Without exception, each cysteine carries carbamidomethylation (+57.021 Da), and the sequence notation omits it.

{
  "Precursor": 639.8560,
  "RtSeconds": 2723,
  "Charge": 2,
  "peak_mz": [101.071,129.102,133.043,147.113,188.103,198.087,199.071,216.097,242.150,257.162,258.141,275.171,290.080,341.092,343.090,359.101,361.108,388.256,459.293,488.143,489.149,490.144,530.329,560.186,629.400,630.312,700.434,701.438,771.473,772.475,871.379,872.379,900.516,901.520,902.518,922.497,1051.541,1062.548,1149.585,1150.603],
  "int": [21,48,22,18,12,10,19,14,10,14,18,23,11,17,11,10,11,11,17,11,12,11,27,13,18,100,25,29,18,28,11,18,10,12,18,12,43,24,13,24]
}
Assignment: KVEEQTLIYR
Confidence: good, 90%
Modifications: none
Molecular formula: C57H95N15O18
Calculated mass: 1277.6980 Da
Backbone bonds with an ion: 3 of 9
Stretches of unproven order: E4-R10
Peak identities: 101.071 = immonium Q, 922.497 = y7+, 1051.541 = y8+, 1150.603 = y9+
Another precursor seems to contribute: QSCEAAVAAIQK (2+, m/z 638.32): 147.113 = y1+, 216.097 = b2+, 275.171 = y2+, 388.256 = y3+, 459.293 = y4+, 530.329 = y5+, 629.400 = y6+, 700.434 = y7+, 771.473 = y8+, 900.516 = y9+

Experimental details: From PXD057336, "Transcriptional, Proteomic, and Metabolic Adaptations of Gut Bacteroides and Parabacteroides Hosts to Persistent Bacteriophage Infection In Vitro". Cleavage enzyme: trypsin. The mass spectrometer used was Orbitrap Exploris 480, with HCD as the fragmentation method.